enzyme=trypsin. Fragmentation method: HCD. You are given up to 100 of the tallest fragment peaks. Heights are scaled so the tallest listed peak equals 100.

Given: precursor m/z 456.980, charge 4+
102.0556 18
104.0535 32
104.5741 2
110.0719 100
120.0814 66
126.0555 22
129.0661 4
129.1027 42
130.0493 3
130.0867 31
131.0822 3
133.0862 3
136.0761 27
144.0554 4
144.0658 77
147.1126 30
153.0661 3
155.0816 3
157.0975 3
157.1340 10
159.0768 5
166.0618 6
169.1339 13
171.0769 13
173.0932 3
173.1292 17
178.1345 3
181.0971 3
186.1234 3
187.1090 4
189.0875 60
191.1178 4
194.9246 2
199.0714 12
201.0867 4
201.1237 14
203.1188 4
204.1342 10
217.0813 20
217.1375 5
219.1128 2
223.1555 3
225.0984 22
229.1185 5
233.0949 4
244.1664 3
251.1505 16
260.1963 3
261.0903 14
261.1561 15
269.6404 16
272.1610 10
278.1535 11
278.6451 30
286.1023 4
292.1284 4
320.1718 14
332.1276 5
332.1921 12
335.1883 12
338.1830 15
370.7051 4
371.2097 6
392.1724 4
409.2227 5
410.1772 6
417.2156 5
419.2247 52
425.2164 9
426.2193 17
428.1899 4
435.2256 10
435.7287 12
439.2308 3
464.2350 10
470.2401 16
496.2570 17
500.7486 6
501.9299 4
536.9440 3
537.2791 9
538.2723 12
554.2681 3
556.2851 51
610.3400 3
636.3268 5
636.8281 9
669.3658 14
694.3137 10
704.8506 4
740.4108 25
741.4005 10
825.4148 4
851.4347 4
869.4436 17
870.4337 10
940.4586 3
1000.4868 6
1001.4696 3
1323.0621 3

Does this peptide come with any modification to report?
No reportable modification.

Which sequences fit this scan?
DTSLHSALMEAIHSAGGK
Probability: 99%

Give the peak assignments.
* 102.0556 = immonium E
* 104.0535 = immonium M
* 110.0719 = immonium H
* 129.0661 = AG internal
* 129.1027 = y_1-H2O+
* 130.0867 = y_1-NH3+
* 131.0822 = y_3++
* 147.1126 = y_1+
* 159.0768 = SA internal
* 173.0932 = EA-CO internal
* 173.1292 = SL-CO internal
* 186.1234 = y_2-H2O+
* 187.1090 = y_2-NH3+
* 189.0875 = a_2+
* 199.0714 = b_2-H2O+
* 201.0867 = EA internal
* 201.1237 = SL internal
* 204.1342 = y_2+
* 217.0813 = b_2+
* 223.1555 = LH-CO internal
* 225.0984 = HS internal
* 233.0949 = ME-CO internal
* 251.1505 = LH internal
* 261.0903 = ME internal
* 261.1561 = y_3+
* 269.6404 = y_6-H2O++
* 272.1610 = SAL internal
* 278.6451 = y_6++
* 286.1023 = b_3-H2O+
* 320.1718 = SLH-H2O internal
* 332.1276 = MEA internal
* 332.1921 = y_4+
* 335.1883 = y_7++
* 338.1830 = SLH internal
* 370.7051 = y_8++
* 419.2247 = y_5+
* 425.2164 = SLHS internal
* 426.2193 = y_9-H2O++
* 435.2256 = y_9++
* 439.2308 = TSLH internal
* 470.2401 = y_14+++
* 500.7486 = y_10++
* 536.9440 = y_16+++
* 538.2723 = y_6-H2O+
* 556.2851 = y_6+
* 636.3268 = y_13++
* 669.3658 = y_7+
* 694.3137 = b_7-H2O+
* 704.8506 = y_14++
* 740.4108 = y_8+
* 825.4148 = b_8+
* 851.4347 = y_9-H2O+
* 869.4436 = y_9+
* 1000.4868 = y_10+